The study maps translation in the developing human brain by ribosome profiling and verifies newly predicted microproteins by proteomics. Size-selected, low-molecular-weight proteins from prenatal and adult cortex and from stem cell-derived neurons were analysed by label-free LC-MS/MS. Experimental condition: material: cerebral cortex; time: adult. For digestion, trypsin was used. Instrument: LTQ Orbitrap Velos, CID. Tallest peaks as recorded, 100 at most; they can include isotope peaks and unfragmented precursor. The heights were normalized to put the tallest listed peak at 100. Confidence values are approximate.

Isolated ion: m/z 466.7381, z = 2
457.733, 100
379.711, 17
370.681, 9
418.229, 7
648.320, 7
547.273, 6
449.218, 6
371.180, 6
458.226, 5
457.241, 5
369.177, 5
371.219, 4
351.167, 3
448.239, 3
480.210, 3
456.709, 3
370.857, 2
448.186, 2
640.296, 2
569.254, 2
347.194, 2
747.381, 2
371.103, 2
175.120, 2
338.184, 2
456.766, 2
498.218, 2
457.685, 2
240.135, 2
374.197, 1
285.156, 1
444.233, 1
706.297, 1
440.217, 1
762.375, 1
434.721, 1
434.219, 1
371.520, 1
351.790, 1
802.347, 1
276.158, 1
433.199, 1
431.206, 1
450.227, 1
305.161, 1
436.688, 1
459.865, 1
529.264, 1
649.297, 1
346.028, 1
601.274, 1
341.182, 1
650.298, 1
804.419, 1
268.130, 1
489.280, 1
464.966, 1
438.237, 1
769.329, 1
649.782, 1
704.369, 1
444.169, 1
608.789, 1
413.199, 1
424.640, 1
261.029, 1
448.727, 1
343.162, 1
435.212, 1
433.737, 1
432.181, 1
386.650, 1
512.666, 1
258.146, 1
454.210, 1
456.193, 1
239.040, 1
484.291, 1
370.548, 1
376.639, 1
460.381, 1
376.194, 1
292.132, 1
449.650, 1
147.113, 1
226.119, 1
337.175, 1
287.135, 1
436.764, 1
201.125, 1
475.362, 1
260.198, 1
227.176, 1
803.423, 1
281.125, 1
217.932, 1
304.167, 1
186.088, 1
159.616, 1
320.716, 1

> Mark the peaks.
y1 = 147.113 | y2 = 276.158 | y3 = 347.194 | y4 = 418.229 | y5 = 547.273 | y6 = 648.320 | y7 = 747.381 | y7++ = 374.197 | b2 = 186.088 | b3 = 285.156 | y2-H2O = 258.146 | y5-H2O = 529.264 | b3-NH3 = 268.130 | b4-NH3 = 369.177 | b5-NH3 = 498.218 | b6-NH3 = 569.254 | b7-NH3 = 640.296 | b8-NH3 = 769.329 | parent-H2O++ = 457.733 | parent-NH3++ = 458.226 | VT internal = 201.125

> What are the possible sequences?
QGVTEAAEK
Confidence: 0.99

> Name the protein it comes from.
Beta-synuclein (SNCB, Q16143), residues 24 to 32; it is shared, with other genes numbering 1.

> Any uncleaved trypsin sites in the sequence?
Missed sites: 0.